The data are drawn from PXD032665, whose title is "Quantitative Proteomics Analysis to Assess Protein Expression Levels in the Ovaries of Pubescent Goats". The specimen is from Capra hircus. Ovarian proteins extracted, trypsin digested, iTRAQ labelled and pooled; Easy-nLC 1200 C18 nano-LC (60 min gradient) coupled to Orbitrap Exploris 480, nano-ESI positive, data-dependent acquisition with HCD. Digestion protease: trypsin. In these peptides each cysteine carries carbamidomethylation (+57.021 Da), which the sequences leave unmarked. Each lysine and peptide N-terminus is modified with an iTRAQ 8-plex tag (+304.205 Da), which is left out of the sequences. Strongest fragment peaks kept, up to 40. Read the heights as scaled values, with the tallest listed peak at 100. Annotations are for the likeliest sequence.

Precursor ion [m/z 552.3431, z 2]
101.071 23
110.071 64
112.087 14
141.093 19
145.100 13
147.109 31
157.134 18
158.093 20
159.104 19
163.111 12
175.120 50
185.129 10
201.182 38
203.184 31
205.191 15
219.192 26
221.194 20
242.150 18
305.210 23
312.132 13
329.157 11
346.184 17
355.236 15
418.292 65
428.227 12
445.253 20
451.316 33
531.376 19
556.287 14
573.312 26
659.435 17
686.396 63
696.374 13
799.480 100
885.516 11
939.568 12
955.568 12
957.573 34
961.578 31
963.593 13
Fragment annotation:
y1 +R: 175.120
y3 +GN: 346.184
y4 +V: 445.253
y5 +Q: 573.312
y6 +I: 686.396
b1 +I: 418.292
b2 +I: 531.376
b3 +Q: 659.435
y1-NH3: 158.093
y3-NH3: 329.157
y4-NH3: 428.227
y5-NH3: 556.287
imm(Q): 101.071
imm(R-NH3): 112.087
ID: IIQVGNR (50%); else ILQVGNR (50%)
These differ only by I and L, which have the same mass.